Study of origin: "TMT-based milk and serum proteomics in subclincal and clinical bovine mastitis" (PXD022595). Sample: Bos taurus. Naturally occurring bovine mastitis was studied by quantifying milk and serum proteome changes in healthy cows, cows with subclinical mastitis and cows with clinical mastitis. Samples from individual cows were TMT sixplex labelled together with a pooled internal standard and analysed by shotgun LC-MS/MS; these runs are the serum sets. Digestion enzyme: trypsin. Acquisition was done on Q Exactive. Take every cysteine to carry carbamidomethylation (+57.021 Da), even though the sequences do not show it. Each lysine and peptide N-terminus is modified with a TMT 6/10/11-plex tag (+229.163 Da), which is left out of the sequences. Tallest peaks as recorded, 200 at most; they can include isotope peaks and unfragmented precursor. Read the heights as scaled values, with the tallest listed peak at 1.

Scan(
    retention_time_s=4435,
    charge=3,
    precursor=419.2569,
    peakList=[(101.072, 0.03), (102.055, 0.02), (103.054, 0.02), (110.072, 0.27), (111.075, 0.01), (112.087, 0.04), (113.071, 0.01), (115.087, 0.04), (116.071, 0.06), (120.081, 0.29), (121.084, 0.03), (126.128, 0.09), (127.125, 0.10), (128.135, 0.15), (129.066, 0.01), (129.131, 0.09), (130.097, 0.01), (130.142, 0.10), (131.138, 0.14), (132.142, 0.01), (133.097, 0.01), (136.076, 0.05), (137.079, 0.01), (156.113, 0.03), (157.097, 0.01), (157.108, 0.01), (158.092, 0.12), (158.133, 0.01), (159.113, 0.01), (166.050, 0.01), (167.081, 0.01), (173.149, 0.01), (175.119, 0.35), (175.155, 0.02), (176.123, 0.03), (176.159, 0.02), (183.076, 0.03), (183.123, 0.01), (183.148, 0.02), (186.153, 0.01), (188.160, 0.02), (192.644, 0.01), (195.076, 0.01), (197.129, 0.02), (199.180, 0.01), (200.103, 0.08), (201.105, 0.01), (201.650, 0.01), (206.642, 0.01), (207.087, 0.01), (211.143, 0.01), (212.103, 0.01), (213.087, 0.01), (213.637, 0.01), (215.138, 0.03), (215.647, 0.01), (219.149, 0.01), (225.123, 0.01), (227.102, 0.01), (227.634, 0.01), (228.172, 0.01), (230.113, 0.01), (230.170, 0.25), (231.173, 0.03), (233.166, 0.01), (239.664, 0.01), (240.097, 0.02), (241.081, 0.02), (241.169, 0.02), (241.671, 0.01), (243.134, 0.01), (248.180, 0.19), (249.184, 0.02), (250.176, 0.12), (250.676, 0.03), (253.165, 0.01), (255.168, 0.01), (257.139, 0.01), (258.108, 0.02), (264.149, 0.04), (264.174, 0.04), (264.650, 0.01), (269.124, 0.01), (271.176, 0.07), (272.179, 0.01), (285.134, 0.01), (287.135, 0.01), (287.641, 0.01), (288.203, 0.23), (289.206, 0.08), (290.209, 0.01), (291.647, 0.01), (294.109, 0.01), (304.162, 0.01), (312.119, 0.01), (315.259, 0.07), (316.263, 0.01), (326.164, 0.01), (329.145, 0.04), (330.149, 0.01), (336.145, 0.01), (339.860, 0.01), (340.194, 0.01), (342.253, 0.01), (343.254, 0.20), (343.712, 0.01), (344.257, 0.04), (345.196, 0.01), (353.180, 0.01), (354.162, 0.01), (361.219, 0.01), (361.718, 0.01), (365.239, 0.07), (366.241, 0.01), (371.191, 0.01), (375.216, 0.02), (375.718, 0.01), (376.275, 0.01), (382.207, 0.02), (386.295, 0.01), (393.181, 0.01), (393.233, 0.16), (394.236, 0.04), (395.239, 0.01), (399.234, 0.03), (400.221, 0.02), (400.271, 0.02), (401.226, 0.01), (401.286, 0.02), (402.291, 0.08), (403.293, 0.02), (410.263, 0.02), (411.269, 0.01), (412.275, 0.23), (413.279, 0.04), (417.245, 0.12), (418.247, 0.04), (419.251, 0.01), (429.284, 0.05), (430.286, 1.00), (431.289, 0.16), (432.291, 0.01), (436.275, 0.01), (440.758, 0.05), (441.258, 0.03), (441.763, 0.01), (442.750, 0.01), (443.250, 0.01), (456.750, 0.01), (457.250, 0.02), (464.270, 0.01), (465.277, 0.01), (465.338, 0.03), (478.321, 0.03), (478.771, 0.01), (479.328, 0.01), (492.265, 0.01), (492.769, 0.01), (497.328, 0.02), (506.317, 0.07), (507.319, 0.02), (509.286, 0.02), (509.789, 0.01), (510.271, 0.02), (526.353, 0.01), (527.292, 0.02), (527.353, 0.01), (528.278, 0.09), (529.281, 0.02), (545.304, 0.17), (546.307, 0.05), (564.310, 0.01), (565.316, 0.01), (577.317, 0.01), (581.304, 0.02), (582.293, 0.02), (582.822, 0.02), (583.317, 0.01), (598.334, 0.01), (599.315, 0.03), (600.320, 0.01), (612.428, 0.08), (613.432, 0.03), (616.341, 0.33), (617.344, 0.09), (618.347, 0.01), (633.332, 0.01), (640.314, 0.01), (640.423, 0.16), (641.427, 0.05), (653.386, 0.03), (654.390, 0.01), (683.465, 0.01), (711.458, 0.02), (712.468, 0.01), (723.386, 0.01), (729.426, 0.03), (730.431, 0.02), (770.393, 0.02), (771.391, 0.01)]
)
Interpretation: LSPLAQELR
Estimated confidence: 99%
Modified residues: only the fixed ones
Calculated monoisotopic mass: 1254.7499 Da
Intensity explained: 66%
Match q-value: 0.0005
Source protein: Apolipoprotein A-I (APOA1, P15497)
Residues: 164-172
Organism: Bos taurus
Precursor neutral mass: 1254.749 Da
Identified fragments: y1+ = 175.119, y2+ = 288.203, y3+ = 417.245, y4+ = 545.304, y5+ = 616.341, y6+ = 729.426, b1+ = 343.254, b2+ = 430.286, b4+ = 640.423, b5+ = 711.458, y1-H2O+ = 157.108, y1-NH3+ = 158.092, y2-NH3+ = 271.176, y3-H2O+ = 399.234, y3-NH3+ = 400.221, y4-H2O+ = 527.292, y4-NH3+ = 528.278, y4-H2O++ = 264.149, y5-H2O+ = 598.334, y5-NH3+ = 599.315, b2-H2O+ = 412.275, a1+ = 315.259, a2+ = 402.291, a4+ = 612.428, a5+ = 683.465, internal PL-CO = 183.148, internal AQ = 200.103, internal PL = 211.143, internal EL-CO = 215.138, internal EL-H2O = 225.123, internal QE-CO = 230.113, internal QE-H2O = 240.097, internal EL = 243.134, internal QE = 258.108, internal AQE = 329.145, internal QEL-H2O = 353.180, internal QEL = 371.191, imm. Q = 101.072, imm. E = 102.055, imm. R-NH3 = 112.087, whole tag = 230.170, reporter = 126.128, reporter = 127.125, reporter = 128.135, reporter = 129.131, reporter = 130.142, reporter = 131.138, reporter iso1 = 132.142, y1+ iso1 = 176.123, internal AQ iso1 = 201.105, whole tag iso1 = 231.173, y4-H2O++ iso1 = 264.650, y2-NH3+ iso1 = 272.179, y2+ iso1 = 289.206, y2+ iso2 = 290.209, a1+ iso1 = 316.263, internal AQE iso1 = 330.149, b1+ iso1 = 344.257, y3-NH3+ iso1 = 401.226, a2+ iso1 = 403.293, b2-H2O+ iso1 = 413.279, y3+ iso1 = 418.247, y3+ iso2 = 419.251, b2+ iso1 = 431.289, b2+ iso2 = 432.291, y4-NH3+ iso1 = 529.281, y4+ iso1 = 546.307, y5-NH3+ iso1 = 600.320, a4+ iso1 = 613.432, y5+ iso1 = 617.344, y5+ iso2 = 618.347, b4+ iso1 = 641.427, b5+ iso1 = 712.468, y6+ iso1 = 730.431